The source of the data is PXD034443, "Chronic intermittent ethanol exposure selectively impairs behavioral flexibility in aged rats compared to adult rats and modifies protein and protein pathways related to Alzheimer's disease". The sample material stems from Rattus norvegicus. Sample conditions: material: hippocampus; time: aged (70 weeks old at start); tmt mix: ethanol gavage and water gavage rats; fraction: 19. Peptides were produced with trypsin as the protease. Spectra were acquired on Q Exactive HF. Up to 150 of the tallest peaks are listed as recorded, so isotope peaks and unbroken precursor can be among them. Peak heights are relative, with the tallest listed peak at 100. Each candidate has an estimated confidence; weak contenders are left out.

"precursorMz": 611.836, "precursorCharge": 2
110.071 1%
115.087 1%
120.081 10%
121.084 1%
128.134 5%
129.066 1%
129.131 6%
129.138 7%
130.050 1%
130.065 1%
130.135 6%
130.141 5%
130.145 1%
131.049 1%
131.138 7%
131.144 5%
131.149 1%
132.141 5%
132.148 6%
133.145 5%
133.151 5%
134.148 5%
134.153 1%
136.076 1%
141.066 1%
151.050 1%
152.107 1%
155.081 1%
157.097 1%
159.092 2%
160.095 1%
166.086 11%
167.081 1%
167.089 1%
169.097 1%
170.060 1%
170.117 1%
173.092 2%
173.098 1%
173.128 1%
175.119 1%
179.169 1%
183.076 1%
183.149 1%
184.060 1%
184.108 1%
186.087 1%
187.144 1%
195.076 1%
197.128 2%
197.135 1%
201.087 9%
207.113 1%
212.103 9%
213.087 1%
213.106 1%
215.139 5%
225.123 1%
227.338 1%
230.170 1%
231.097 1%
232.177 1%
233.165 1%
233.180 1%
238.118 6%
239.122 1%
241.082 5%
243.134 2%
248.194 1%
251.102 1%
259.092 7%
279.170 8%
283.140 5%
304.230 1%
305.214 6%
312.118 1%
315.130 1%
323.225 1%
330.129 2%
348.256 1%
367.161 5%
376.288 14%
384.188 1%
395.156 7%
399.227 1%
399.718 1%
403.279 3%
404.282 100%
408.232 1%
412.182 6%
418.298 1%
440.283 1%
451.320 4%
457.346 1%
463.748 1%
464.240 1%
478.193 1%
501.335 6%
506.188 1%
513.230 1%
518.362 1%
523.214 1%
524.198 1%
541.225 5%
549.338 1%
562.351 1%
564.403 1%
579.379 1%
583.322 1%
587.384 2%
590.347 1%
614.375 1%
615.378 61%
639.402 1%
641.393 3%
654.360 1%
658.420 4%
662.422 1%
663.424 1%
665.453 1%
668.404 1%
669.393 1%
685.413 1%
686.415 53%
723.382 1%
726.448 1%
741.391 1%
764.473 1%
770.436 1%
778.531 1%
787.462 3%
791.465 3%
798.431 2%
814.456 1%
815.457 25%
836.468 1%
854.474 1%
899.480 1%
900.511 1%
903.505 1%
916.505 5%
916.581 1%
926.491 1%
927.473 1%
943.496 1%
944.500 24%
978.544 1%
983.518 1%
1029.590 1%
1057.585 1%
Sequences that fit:
#1 (tmtpro)-VPNAEELF (confidence 99%)
Modified residues: a TMTpro tag on the N-terminus; Chemical formula: C50[13C]7H88N10[15N]2O17; Share of listed intensity explained: 86%
Assigned peaks:
imm. F: 120.08
imm. F 13C: 121.08
reporter: 128.13
reporter: 129.13
reporter: 129.14
reporter: 130.14
reporter: 130.14
reporter: 130.15
reporter: 131.14
reporter: 131.14
reporter: 131.15
reporter: 132.14
reporter: 132.15
reporter: 133.15
reporter: 133.15
reporter: 134.15
reporter: 134.15
y(1): 166.09
y(1) 13C: 167.09
internal AE-CO: 173.09
internal AE-H2O: 183.08
internal PN-CO: 184.11
internal NA: 186.09
internal AE: 201.09
internal PN: 212.10
internal PN 13C: 213.11
internal EL-CO: 215.14
internal EL-H2O: 225.12
internal EE-CO: 231.10
internal EE-H2O: 241.08
internal EL: 243.13
internal EE: 259.09
y(2): 279.17
internal PNA: 283.14
whole tag: 305.21
internal AEE-H2O: 312.12
internal NAE: 315.13
internal AEE: 330.13
a(1): 376.29
b(1): 404.28
internal PNAE: 412.18
b(2): 501.34
internal PNAEE: 541.23
a(3): 587.38
b(3): 615.38
a(4): 658.42
b(4)-H2O: 668.40
b(4)-NH3: 669.39
b(4): 686.42
a(5): 787.46
b(5)-NH3: 798.43
b(5): 815.46
a(6): 916.51
b(6)-H2O: 926.49
b(6)-NH3: 927.47
b(6): 944.50
a(7): 1029.59
b(7): 1057.59